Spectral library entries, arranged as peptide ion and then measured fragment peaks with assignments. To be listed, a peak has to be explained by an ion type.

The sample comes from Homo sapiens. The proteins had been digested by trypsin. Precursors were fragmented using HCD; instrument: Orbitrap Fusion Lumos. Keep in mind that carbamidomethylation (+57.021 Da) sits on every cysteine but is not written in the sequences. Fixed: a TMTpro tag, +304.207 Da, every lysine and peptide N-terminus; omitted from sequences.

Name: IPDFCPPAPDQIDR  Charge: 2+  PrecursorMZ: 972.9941
175.119 : 17 y1; 266.149 : 2 int PPA
305.214 : 34 cleaved tag; 341.146 : 3 int PDQ
360.155 : 2 int PDF; 390.303 : 49 a1
418.298 : 100 b1; 478.230 : 6 int PPAPD
504.759 : 2 y9(2+); 513.279 : 2 y4-18
520.185 : 3 int PDFC; 531.288 : 31 y4
630.378 : 9 b3; 726.339 : 3 y6-17
743.368 : 8 y6; 777.446 : 4 b4
909.484 : 2 a5; 911.456 : 3 y8
937.477 : 9 b5; 938.479 : 9 b5+i
991.487 : 5 y9-17; 992.485 : 6 y9-17+i
1008.509 : 23 y9; 1009.512 : 28 y9+i
1168.542 : 4 y10; 1315.609 : 16 y11
1510.674 : 2 y13-17; 1527.688 : 18 y13
Conf.: very high, 99%

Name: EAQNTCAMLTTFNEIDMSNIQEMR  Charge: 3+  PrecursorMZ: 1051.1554
120.081 : 23 imm. F; 175.119 : 35 y1
306.159 : 53 y2; 434.257 : 49 b1
435.202 : 30 y3; 505.295 : 31 b2
563.260 : 46 y4; 633.353 : 63 b3
747.395 : 51 b4; 790.387 : 22 y6
848.444 : 42 b5; 877.419 : 58 y7
1079.510 : 100 b7; 1123.486 : 85 y9
1210.551 : 80 b8; 1236.571 : 64 y10
1323.636 : 37 b9; 1324.638 : 41 b9+i
1365.611 : 22 y11; 1366.618 : 26 y11+i
1479.656 : 32 y12; 1480.658 : 44 y12+i
Conf.: very high, 99%